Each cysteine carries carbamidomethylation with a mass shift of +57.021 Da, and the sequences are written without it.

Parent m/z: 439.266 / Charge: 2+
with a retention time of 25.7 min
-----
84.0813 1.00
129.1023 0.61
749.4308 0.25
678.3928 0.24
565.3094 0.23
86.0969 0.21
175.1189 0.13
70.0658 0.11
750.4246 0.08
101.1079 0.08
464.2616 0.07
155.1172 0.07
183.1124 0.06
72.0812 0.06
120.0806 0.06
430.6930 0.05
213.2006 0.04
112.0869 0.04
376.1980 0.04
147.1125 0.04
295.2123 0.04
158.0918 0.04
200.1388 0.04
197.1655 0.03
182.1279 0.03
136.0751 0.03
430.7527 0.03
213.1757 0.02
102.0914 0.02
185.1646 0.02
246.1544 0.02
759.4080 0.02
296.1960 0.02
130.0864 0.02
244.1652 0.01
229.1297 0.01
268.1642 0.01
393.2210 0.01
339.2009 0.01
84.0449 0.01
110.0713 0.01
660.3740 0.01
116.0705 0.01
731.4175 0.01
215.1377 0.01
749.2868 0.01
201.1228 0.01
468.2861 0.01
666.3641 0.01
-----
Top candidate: KALTAFAR (very strong)
PTMs: none | Theoretical neutral mass: 876.5181 Da | Explained intensity: 67% | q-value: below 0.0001 | Protein: CCT-beta (DPMN_052626, A0A9D4CLM0) | Species: Dreissena polymorpha | Precursor neutral mass: 876.517 Da | Order not fixed by the main ion series: none
Interpreted peaks:
y1 +R	175.1189
y2 +A	246.1544
y3 +F	393.2210
y4 +A	464.2616
y5 +T	565.3094
y6 +L	678.3928
y7 +A	749.4308
b2 +KA	200.1388
y1-17	158.0918
y2-17	229.1297
y3-17	376.1980
y7-18	731.4175
b2-18	182.1279
b2-17	183.1124
b3-18	295.2123
b3-17	296.1960
b5-17	468.2861
a1	101.1079
precursor-17^2	430.7527
int(LT)	215.1377
K-17 immonium	84.0813
L/I immonium	86.0969
R-17 immonium	112.0869
F immonium	120.0806

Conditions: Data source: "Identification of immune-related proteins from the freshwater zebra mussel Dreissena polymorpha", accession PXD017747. Species sampled: Dreissena polymorpha. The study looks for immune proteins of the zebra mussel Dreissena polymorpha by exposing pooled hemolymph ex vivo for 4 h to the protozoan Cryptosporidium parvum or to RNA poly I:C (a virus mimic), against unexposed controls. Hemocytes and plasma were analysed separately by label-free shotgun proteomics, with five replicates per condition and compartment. Protein digestion was performed with trypsin. Spectra from Q Exactive HF.